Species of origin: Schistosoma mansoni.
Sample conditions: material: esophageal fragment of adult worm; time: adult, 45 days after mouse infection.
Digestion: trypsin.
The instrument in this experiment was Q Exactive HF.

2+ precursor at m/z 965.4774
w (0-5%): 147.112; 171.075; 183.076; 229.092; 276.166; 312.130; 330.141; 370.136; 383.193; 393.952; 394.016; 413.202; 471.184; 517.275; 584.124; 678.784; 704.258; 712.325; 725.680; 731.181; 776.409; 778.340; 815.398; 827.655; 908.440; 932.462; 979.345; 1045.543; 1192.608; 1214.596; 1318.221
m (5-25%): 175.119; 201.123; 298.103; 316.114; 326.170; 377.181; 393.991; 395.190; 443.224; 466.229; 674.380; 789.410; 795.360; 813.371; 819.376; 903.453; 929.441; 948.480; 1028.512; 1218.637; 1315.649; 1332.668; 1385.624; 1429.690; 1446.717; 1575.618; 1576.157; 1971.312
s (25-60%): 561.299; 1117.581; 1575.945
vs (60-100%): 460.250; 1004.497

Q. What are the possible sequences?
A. [Gln->pyro-Glu]-QLTSANNTITNDITPSTR, 0.99

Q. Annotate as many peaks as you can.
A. 175.119 (y1), 229.092 (NN internal), 276.166 (y2), 312.130 (NNT-H2O internal), 326.170 (b3), 330.141 (NNT internal), 395.190 (b4-H2O), 413.202 (b4), 443.224 (y4-NH3), 460.250 (y4), 466.229 (b5-H2O), 561.299 (y5), 674.380 (y6), 712.325 (b7), 789.410 (y7), 795.360 (b8-H2O), 813.371 (b8), 903.453 (y8), 908.440 (b9-H2O), 1004.497 (y9), 1117.581 (y10), 1218.637 (y11), 1315.649 (y12-NH3), 1332.668 (y12), 1429.690 (y13-NH3), 1446.717 (y13)

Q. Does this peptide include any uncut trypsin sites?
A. None were missed.